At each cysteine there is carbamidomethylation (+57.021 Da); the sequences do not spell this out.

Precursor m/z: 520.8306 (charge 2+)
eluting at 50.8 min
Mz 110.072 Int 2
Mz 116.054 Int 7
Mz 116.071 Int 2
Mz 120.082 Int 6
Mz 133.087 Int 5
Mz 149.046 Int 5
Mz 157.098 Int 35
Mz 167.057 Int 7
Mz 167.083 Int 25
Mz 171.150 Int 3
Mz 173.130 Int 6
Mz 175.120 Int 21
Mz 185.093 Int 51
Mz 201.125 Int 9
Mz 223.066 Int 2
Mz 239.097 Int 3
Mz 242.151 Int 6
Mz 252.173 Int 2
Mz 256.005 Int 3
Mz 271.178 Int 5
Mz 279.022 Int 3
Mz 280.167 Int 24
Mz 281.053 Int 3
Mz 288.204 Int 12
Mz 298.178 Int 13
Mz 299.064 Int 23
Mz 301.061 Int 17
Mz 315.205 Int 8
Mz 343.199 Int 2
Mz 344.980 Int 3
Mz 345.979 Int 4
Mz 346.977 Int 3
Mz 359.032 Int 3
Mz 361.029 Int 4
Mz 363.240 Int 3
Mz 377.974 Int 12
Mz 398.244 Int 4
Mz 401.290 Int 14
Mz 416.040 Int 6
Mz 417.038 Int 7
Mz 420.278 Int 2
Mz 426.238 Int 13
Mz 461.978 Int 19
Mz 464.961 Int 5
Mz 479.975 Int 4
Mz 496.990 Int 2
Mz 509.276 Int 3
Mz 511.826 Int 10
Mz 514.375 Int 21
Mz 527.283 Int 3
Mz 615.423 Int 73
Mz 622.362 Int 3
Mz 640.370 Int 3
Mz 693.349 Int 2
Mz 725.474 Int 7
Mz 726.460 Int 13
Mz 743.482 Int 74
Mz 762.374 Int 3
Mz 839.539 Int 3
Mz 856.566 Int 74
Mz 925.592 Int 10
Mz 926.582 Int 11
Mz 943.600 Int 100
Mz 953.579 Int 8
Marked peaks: 157.098 = a2; 167.083 = b2-H2O; 173.130 = SL-CO internal; 175.120 = y1; 185.093 = b2; 201.125 = SL internal; 242.151 = LQ internal; 271.178 = y2-NH3; 280.167 = b3-H2O; 288.204 = y2; 298.178 = b3; 343.199 = LQT internal; 363.240 = y6-H2O++; 398.244 = a4; 401.290 = y3; 420.278 = y7-NH3++; 426.238 = b4; 509.276 = b5-H2O; 511.826 = prec-H2O++; 514.375 = y4; 527.283 = b5; 615.423 = y5; 622.362 = b6-H2O; 640.370 = b6; 725.474 = y6-H2O; 726.460 = y6-NH3; 743.482 = y6; 839.539 = y7-NH3; 856.566 = y7; 925.592 = y8-H2O; 926.582 = y8-NH3; 943.600 = y8
Leading candidate: PSLQTLILR (confidence 0.99)
Intensity explained: 78%
Cleavages seen: 8 of 8
Source protein: Toll-like receptor 2 (TLR2, O60603)
Protein positions: 387-395
Precursor neutral mass: 1039.647 Da

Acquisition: The sample analysed here came from Homo sapiens. Fragmentation type: HCD.